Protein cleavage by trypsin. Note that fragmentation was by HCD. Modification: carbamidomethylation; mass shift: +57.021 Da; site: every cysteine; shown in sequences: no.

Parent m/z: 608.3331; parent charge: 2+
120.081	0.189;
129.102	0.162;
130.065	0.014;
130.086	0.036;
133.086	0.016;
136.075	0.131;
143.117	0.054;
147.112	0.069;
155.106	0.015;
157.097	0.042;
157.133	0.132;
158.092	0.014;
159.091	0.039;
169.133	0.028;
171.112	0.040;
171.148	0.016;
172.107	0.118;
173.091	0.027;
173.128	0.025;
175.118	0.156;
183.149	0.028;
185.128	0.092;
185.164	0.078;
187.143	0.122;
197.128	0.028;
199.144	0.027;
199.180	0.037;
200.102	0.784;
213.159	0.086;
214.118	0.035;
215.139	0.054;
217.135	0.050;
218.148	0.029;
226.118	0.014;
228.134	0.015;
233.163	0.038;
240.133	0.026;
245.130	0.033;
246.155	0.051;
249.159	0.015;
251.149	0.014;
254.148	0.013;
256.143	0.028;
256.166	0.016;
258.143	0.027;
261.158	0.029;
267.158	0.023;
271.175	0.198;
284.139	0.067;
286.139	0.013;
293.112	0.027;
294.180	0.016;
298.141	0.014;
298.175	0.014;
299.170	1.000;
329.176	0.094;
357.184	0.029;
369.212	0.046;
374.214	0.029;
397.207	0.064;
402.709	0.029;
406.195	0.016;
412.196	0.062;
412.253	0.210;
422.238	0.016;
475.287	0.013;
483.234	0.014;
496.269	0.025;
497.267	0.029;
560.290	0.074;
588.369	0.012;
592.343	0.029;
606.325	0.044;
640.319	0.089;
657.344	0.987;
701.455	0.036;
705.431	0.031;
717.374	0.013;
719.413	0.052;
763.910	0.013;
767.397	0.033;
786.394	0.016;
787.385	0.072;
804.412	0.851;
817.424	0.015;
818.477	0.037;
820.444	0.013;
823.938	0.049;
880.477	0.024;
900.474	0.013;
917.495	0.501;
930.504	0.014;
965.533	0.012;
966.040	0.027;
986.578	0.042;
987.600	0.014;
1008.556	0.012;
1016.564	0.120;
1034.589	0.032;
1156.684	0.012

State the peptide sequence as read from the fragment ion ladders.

For the precursor at m/z 608.3331 in charge state 2+, the neutral mass is 1214.652 Da.

y ladder, read from the C-terminal end, beginning with water plus a proton (19.018):
y1 175.118: +156.100 = R
y2 246.155: +71.037 = A
y3 374.214: +128.059 = Q
y4 560.290: +186.076 = W
y5 657.344: +97.054 = P
y6 804.412: +147.068 = F
y7 917.495: +113.083 = L/I
y8 1016.564: +99.069 = V
Step from the final y ion to the whole peptide (MH+): 199.09 = a gap that may be A + Q (this step gives no order)

Beginning at a proton (1.007), read the b ions from the N-terminus:
b2 200.102: +199.095 = a gap that may be A + Q (this step gives no order)
b3 299.170: +99.068 = V
b4 412.253: +113.083 = L/I

Reading, N- to C-terminus: (199.095 Da)VLFPWQAR (unresolved stretches are given as masses). L = Leu or Ile.

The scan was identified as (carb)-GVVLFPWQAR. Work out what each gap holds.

(carb)-GV accounts for the 199.095 gap (calc. 199.096).
Its calculated mass is 1214.656 Da, and the precursor gives 1214.652.

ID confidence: 99%
Labelled peaks:
y1 175.118
y2 246.155
y3 374.214
y4 560.290
y5 657.344
y5^2 329.176
y6 804.412
y6^2 402.709
y7 917.495
y8 1016.564
b2 200.102
b3 299.170
b4 412.253
y1-NH3 158.092
y3-NH3 357.184
y5-NH3 640.319
y6-NH3 787.385
y7-NH3 900.474
a2 172.107
a3 271.175
int VV-CO 171.148
int VL-CO 185.164
int VV 199.144
int VL 213.159
int LF-CO 233.163
int FP 245.130
int PW-CO 256.143
int LF 261.158
int PW 284.139
int PWQ 412.196
int PWQA 483.234
immonium F 120.081
immonium W 159.091